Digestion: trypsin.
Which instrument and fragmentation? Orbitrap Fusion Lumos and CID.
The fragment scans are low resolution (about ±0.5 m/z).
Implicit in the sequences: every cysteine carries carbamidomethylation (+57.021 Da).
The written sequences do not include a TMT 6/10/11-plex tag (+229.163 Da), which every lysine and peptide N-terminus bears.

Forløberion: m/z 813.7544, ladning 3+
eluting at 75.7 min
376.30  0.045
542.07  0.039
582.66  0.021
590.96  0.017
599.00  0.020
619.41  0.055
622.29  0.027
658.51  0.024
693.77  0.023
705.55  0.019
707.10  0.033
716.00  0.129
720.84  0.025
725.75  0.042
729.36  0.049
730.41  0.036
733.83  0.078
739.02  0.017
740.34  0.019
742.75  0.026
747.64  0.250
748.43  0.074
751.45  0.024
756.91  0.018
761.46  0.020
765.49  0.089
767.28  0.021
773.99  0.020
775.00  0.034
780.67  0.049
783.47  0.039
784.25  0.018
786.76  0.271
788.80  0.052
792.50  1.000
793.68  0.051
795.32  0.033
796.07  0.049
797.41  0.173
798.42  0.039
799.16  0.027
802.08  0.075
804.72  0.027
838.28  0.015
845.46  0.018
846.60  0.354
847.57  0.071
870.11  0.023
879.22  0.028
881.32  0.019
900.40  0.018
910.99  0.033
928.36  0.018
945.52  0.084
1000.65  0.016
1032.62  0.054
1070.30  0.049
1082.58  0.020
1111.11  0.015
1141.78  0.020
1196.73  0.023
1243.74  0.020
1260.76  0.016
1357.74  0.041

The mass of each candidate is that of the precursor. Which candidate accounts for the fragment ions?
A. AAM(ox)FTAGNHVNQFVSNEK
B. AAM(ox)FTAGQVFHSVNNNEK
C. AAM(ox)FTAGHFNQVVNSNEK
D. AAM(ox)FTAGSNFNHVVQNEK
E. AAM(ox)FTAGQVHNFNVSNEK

Option D: AAM(ox)FTAGSNFNHVVQNEK.

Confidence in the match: 0.99
Peak labels: [(376.30, "y1"), (542.07, "y7²⁺"), (599.00, "y8²⁺"), (619.41, "y3"), (747.64, "y4 or b12²⁺"), (792.50, "y12-H2O²⁺"), (797.41, "b13²⁺"), (846.60, "y5"), (847.57, "y5+i"), (910.99, "b15²⁺"), (945.52, "y6"), (1032.62, "b17²⁺"), (1070.30, "y17²⁺"), (1196.73, "y8"), (1243.74, "b10"), (1357.74, "b11")]